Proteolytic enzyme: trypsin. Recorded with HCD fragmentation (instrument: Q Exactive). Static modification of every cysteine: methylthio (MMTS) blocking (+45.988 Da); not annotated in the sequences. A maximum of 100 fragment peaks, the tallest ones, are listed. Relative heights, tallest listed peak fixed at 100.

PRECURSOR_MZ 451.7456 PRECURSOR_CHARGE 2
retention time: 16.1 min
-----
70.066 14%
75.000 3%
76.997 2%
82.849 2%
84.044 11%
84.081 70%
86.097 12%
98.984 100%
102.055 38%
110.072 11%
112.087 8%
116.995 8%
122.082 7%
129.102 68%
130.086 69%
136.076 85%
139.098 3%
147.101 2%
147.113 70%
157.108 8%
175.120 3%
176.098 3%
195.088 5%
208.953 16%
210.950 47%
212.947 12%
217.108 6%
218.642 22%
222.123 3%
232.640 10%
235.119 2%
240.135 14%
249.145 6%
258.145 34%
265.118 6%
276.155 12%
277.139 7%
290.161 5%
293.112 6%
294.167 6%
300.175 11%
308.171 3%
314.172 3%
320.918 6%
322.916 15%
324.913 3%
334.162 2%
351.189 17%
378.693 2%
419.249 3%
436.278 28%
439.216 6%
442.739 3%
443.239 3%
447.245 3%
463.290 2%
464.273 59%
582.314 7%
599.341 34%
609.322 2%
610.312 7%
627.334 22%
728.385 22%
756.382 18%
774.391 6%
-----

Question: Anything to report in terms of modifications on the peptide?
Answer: No reportable modification.

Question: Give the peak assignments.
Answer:
147.113 y(1) +K
276.155 y(2) +E
439.216 y(3) +Y
609.322 y(5) +GL
294.167 b(2) +RH
351.189 b(3) +G
464.273 b(4) +L
232.640 b(4)^2
627.334 b(5) +Y
314.172 b(5)^2
756.382 b(6) +E
378.693 b(6)^2
129.102 y(1)-H2O
130.086 y(1)-NH3
258.145 y(2)-H2O
277.139 b(2)-NH3
334.162 b(3)-NH3
447.245 b(4)-NH3
610.312 b(5)-NH3
436.278 a(4)
599.341 a(5)
728.385 a(6)
442.739 parent-H2O^2
195.088 int. HG
265.118 int. YE-CO
293.112 int. YE
308.171 int. HGL
84.044 immonium E-H2O
84.081 immonium K-NH3
86.097 immonium L/I
102.055 immonium E
110.072 immonium H
112.087 immonium R-NH3
136.076 immonium Y

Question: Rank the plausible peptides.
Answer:
#1 RHGLYEK, fairly confident, 95%